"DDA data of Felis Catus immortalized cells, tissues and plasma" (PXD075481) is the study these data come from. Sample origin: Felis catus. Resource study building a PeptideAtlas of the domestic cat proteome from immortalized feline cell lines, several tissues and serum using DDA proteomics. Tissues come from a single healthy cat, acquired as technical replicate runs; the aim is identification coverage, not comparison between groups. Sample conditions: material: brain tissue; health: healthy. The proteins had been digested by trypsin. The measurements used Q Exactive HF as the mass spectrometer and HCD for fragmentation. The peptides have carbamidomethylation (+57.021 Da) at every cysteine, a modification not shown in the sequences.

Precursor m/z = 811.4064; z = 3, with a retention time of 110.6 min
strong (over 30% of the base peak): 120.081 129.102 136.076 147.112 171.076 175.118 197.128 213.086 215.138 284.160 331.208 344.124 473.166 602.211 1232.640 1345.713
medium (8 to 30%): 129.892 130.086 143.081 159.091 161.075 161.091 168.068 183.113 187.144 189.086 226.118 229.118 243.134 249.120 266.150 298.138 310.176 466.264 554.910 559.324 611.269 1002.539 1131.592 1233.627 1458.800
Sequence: ITSAPDMEEILTESEVKLDGVR (90%)
Molecular formula: C103H174N26O39S
Share of listed intensity explained: 48%
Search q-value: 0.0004
Protein match: Translin associated factor X (TSNAX, A0ABI7XEE0)
Protein's organism: Felis catus
Order not fixed by the main ion series: I1-T2, S3-E9, S14-K17, L18-D19, G20-V21
Peaks accounted for: 175.118 y1, 331.208 y3, 559.324 y5, 1002.539 y9, 1131.592 y10, 1232.640 y11, 1345.713 y12, 1458.800 y13, 215.138 b2, 197.128 b2-H2O, 284.160 b3-H2O, 187.144 a2, 344.124 int(PDM), 473.166 int(PDME), 602.211 int(PDMEE)